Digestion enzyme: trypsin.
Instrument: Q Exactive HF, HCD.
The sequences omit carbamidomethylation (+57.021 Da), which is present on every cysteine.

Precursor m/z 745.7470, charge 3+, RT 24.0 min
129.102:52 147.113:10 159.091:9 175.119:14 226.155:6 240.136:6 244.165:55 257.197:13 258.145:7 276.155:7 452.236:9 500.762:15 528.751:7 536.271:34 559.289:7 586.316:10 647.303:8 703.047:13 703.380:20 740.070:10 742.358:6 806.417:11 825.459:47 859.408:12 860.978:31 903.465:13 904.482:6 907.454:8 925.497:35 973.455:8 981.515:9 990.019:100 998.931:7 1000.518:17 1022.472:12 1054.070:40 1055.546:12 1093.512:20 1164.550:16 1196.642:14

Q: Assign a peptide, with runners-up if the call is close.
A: KKEEAPSLRPVPPPISGGGYR
Posterior probability: 99%

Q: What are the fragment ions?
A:
b2++: 129.102
y1+: 175.119
b2+: 257.197
b4++: 258.145
y9++: 452.236
y10++: 500.762
b5+: 586.316
y20+++: 703.047
y20+++ 13C: 703.380
p-NH3+++: 740.070
y8+: 806.417
y16++: 825.459
y17++: 860.978
y9+: 903.465
y18++: 925.497
y19-NH3++: 981.515
y19++: 990.019
y10+: 1000.518
y20++: 1054.070
y12+: 1196.642
Apparently also in the isolation window: KLGEMWNNTAADDKQPYEK [z=3] - y1+ 147.113, y2+ 276.155, y4+ 536.271, b5+ 559.289, b7+ 859.408, y7+ 907.454, b8+ 973.455, y8+ 1022.472, y9+ 1093.512, y10+ 1164.550